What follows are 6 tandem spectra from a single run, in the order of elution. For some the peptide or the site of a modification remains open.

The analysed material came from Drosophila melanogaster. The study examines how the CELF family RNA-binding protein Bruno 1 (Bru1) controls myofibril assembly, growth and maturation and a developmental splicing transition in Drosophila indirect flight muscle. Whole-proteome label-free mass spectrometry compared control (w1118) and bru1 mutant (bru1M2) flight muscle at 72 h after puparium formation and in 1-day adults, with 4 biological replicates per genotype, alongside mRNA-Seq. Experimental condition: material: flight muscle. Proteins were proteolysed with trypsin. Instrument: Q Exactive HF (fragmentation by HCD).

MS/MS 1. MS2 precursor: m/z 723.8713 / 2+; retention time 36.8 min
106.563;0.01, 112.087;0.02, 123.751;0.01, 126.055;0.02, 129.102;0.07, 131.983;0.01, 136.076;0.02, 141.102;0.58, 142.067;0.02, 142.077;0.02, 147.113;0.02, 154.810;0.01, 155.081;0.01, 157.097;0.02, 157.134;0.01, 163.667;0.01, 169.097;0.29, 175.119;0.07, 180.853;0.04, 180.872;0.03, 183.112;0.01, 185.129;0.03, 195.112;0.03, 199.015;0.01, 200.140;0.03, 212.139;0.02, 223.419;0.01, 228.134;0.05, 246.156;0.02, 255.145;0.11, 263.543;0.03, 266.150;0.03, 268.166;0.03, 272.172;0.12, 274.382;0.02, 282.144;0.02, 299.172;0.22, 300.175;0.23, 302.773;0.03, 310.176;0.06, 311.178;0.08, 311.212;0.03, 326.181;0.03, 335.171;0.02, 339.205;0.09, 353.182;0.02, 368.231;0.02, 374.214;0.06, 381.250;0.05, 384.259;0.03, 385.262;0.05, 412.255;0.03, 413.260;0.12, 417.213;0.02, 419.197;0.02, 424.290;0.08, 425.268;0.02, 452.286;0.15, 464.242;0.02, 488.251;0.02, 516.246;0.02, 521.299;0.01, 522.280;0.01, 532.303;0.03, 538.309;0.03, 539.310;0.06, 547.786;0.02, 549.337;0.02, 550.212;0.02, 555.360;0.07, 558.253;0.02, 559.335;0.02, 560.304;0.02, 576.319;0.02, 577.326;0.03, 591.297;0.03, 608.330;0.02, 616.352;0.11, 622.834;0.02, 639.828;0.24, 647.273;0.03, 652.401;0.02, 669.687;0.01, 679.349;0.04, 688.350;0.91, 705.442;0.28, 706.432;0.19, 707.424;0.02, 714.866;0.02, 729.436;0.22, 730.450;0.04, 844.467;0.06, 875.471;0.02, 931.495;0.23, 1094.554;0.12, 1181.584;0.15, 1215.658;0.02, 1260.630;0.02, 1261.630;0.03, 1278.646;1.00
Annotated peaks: y1 +R 175.12, y2 +A 246.16, y3 +Q 374.21, y4 +K[Carbamidomethyl] 559.34, y5 +G 616.35, y6 +L 729.44, y7 +D 844.47, y8 +S 931.50, y9 +Y 1094.55, y9²⁺ 547.79, y10 +S 1181.58, y10²⁺ 591.30, y11 +P 1278.65, y11²⁺ 639.83, y12²⁺ +P 688.35, b2 +AP 169.10, b3 +P 266.15, b4 +S 353.18, b5 +Y 516.25, y11-H2O 1260.63, y11-NH3 1261.63, y12-H2O²⁺ 679.35, b4-H2O 335.17, a2 141.10, a5 488.25, precursor-H2O²⁺ 714.87, internal-PP 195.11, internal-PPS 282.14, internal-PSYSD 550.21, immonium R-NH3 112.09, immonium Y 136.08
Call: APPSYSDLGK[Carbamidomethyl]QAR
Estimated confidence: 0.90
Could also be: none

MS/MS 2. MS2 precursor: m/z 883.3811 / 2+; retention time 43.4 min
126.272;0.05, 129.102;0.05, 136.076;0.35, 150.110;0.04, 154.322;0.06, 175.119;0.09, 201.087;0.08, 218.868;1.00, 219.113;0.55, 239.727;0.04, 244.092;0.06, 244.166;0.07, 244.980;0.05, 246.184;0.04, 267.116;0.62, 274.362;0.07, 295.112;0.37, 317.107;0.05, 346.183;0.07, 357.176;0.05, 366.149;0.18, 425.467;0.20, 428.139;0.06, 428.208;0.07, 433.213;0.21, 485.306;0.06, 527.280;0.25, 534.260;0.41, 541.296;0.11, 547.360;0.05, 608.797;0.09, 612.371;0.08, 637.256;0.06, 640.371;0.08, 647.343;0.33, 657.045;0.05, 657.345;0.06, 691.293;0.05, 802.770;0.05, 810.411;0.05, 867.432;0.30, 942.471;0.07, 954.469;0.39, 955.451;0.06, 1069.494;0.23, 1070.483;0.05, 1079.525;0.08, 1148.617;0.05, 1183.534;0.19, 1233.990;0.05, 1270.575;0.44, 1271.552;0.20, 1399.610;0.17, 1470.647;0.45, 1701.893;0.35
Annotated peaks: y1 +R 175.12, y3 +GN 346.18, y4 +S 433.21, y5 +T 534.26, y6 +L 647.34, y7 +Y 810.41, y8 +G 867.43, y9 +S 954.47, y10 +D 1069.49, y11 +N 1183.53, y12 +S 1270.58, y13 +E 1399.61, y14 +A 1470.65, b2 +YM 295.11, b3 +A 366.15, a2 267.12, internal-AE 201.09, internal-SND 317.11, immonium Y 136.08
Call: YMAESNDSGYLTSGNR picked at isotope +1
Estimated confidence: 0.99
Could also be: none

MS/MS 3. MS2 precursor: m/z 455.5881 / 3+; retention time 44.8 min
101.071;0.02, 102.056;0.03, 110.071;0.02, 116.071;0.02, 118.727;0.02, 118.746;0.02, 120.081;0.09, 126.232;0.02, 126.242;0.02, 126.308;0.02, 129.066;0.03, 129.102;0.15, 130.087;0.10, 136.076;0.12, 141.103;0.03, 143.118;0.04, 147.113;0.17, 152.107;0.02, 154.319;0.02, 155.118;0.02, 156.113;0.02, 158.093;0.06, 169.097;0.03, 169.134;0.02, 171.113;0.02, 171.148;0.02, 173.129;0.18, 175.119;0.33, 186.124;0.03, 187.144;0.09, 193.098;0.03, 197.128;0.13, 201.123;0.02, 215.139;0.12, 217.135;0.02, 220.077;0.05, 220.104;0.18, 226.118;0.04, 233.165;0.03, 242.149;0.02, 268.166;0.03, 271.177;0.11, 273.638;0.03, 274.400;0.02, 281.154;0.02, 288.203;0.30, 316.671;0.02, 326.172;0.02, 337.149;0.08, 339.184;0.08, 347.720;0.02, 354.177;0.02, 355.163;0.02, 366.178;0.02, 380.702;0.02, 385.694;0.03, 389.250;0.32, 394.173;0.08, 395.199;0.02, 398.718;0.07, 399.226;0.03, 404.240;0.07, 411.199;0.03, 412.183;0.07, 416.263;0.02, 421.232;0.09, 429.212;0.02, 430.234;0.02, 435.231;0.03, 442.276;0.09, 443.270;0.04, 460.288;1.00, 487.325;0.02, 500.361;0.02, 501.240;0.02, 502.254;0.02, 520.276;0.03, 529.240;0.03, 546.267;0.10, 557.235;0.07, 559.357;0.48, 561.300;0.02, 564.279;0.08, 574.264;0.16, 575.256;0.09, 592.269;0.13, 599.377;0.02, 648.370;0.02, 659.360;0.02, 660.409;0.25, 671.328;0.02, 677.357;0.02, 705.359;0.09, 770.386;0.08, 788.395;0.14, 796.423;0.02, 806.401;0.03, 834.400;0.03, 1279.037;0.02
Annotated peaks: y1 +R 175.12, y2 +L 288.20, y3 +T 389.25, y4 +A 460.29, y5 +V 559.36, y6 +T 660.41, b4 429.21, b5 +Y 592.27, b6 +L 705.36, b7 +T 806.40, y1-NH3 158.09, y2-NH3 271.18, y3-H2O²⁺ 186.12, y4-H2O 442.28, b3-H2O 354.18, b3-NH3 355.16, b4-H2O 411.20, b4-NH3 412.18, b5-H2O 574.26, b5-NH3 575.26, b7-H2O 788.40, b7-NH3²⁺ 395.20, a1 102.06, a5 564.28, internal-VA-CO 143.12, internal-VA 171.11, internal-TV-CO 173.13, internal-LT-CO 187.14, internal-LT-H2O 197.13, internal-TV 201.12, internal-LT 215.14, immonium Y 136.08
Call: EGK[Carbamidomethyl]GYLTVATLR
Estimated confidence: 0.35
Could also be: [Carbamidomethyl]-EGKGYLTVATLR, probability 0.35
Localization is not certain.

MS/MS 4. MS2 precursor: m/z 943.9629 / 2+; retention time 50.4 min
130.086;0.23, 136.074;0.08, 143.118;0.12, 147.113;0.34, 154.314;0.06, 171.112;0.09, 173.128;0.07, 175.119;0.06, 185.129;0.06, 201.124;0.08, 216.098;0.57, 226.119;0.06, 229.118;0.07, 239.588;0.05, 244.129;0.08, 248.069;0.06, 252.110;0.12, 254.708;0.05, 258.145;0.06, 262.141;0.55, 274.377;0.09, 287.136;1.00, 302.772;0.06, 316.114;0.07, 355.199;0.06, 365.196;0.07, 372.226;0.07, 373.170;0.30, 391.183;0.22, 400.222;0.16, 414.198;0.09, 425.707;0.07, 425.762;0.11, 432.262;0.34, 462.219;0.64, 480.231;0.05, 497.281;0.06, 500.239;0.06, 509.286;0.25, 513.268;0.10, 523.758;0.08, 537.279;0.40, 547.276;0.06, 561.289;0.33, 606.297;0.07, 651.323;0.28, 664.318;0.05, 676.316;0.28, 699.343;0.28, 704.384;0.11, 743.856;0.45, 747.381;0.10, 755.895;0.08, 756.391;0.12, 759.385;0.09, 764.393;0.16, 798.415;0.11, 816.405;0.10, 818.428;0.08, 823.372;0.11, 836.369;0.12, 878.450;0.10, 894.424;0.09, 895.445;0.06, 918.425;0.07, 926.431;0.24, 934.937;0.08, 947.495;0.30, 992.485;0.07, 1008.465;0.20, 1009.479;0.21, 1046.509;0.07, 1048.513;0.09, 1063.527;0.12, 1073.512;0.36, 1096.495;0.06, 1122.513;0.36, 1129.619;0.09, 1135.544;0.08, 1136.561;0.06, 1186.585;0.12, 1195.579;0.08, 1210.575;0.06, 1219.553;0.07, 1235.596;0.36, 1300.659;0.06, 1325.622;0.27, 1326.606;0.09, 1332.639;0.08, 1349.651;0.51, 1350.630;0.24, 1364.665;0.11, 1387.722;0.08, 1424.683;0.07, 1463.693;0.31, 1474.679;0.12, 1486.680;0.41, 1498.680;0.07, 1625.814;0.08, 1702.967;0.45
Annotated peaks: y1 +K 147.11, y2 +D 262.14, y3 +E 391.18, y4 +A 462.22, y5 +V 561.29, y6 +D 676.32, y7 +F 823.37, y8 +A 894.42, y9 +N 1008.47, y10 +N 1122.51, y11 +L 1235.60, y12 +N 1349.65, y13 +H 1486.68, y13²⁺ 743.86, b2 +TN 216.10, b3 +A 287.14, b4 +I 400.22, b5 +H 537.28, b6 +N 651.32, b7 +L 764.39, b8 +N 878.45, b9 +N 992.49, b10 +A 1063.53, b12 +FD 1325.62, b13 +V 1424.68, y1-NH3 130.09, y2-H2O 244.13, y3-H2O 373.17, b7-NH3 747.38, b10-NH3 1046.51, b10-NH3²⁺ 523.76, a4 372.23, a5 509.29, precursor-NH3²⁺ 934.94, internal-VA-CO 143.12, internal-VA 171.11, internal-AI 185.13, internal-HN 252.11, internal-AED 316.11, internal-IHN 365.20
Call: TNAIHNLNNAFDVAEDK picked at isotope +1
Estimated confidence: 0.99
Could also be: none

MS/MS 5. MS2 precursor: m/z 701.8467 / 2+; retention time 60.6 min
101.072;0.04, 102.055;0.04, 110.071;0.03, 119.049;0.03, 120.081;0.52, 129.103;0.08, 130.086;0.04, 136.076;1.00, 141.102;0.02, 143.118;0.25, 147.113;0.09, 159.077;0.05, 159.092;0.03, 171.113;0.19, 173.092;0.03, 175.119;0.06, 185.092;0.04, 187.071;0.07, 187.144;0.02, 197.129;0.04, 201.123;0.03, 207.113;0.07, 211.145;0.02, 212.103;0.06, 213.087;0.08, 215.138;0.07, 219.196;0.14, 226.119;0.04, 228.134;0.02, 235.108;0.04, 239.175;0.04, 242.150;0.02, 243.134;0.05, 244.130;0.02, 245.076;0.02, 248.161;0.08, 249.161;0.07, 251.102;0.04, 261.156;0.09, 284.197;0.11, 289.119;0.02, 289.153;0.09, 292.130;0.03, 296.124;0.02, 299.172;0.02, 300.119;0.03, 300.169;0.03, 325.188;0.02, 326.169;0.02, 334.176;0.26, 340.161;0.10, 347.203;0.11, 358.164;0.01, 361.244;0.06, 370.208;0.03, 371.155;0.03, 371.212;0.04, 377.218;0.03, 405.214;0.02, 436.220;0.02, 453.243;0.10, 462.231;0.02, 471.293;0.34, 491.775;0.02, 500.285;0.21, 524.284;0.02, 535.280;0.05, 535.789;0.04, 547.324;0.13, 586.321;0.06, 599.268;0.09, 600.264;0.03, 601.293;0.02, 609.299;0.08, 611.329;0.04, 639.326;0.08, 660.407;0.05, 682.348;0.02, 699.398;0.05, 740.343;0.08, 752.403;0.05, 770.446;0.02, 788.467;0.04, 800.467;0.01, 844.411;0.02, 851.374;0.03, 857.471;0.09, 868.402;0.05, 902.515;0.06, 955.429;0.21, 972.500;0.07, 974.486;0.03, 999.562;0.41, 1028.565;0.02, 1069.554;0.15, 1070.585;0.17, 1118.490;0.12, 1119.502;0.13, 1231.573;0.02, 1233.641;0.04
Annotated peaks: y1 +R 175.12, y3 +TA 347.20, y4 +D 462.23, y5 +F 609.30, y6 +M 740.34, y7 +Q 868.40, y8 +S 955.43, y9 +Y 1118.49, y10 +L 1231.57, b2 +GL 171.11, b3 +L 284.20, y7-NH3 851.37, a2 143.12, immonium Q 101.07, immonium F 120.08, immonium Y 136.08, y9 isotope 1119.50
Call: GLLYSQMFDTAR picked at isotope +1
Estimated confidence: 0.99
Could also be: none
Another precursor seems to contribute: DAFPDSALDPLNK (2+, m/z 701.85): y1 147.11, b2 187.07, y2 261.16, y4 471.29, y5 586.32, y8 857.47, y9 972.50, y10 1069.55

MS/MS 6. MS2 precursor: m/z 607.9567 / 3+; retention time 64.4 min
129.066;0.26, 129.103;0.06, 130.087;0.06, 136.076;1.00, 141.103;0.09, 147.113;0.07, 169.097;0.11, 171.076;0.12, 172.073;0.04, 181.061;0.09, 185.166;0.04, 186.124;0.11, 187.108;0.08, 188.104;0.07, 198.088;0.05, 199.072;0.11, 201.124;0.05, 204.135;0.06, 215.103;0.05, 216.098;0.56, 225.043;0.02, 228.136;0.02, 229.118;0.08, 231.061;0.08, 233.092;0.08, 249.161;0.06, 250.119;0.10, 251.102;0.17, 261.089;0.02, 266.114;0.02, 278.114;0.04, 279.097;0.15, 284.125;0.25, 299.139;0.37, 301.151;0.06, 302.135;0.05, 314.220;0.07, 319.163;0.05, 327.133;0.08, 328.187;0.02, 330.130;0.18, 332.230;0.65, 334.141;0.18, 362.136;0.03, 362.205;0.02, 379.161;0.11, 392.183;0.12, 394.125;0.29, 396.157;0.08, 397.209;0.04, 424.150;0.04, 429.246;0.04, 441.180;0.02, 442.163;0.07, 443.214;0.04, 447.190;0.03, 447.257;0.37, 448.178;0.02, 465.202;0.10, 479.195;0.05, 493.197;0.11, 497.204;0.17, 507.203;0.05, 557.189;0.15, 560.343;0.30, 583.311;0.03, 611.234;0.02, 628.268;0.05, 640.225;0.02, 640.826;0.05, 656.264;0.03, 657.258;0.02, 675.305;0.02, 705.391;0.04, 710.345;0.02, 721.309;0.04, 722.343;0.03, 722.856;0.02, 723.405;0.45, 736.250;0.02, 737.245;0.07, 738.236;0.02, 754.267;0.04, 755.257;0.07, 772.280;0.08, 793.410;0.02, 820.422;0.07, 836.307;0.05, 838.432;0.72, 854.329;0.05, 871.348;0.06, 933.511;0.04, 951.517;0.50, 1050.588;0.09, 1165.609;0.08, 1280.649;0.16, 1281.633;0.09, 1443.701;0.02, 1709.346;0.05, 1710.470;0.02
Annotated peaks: y1 +K 147.11, y2 +K[Carbamidomethyl] 332.23, y3 +D 447.26, y4 +I 560.34, y5 +Y 723.41, y5²⁺ 362.21, y6 +D 838.43, y7 +I 951.52, y8 +V 1050.59, y9 +D 1165.61, y9²⁺ 583.31, y10 +D 1280.65, y10²⁺ 640.83, y11 +Y 1443.70, b2 +TN 216.10, b3 +Y 379.16, b5 +YD 657.26, b6 +D 772.28, b7 +V 871.35, y1-H2O 129.10, y1-NH3 130.09, y2-H2O 314.22, y3-H2O 429.25, y5-H2O 705.39, y6-H2O 820.42, y7-H2O 933.51, b2-H2O 198.09, b2-NH3 199.07, b3-NH3 362.14, b5-NH3 640.23, b6-H2O 754.27, b6-NH3 755.26, b7-NH3 854.33, a2 188.10, internal-DV-CO 187.11, internal-ID-CO 201.12, internal-DV 215.10, internal-ID 229.12, internal-DD 231.06, internal-NY-CO 250.12, internal-YD-CO 251.10, internal-NY 278.11, internal-YD 279.10, internal-YY-CO 299.14, internal-DK[Carbamidomethyl] 301.15, internal-YY 327.13, internal-DVI 328.19, internal-DDV 330.13, internal-IDY 392.18, internal-YDD 394.13, internal-NYY 441.18, internal-YYD 442.16, internal-DDVI 443.21, internal-YDDV 493.20, internal-YYDD 557.19, immonium Y 136.08
Call: TNYYDDVIDYIDK[Carbamidomethyl]K
Estimated confidence: 0.65
Could also be: TNYYDDVIDYIDKK[Carbamidomethyl], probability 0.10
Localization is not certain.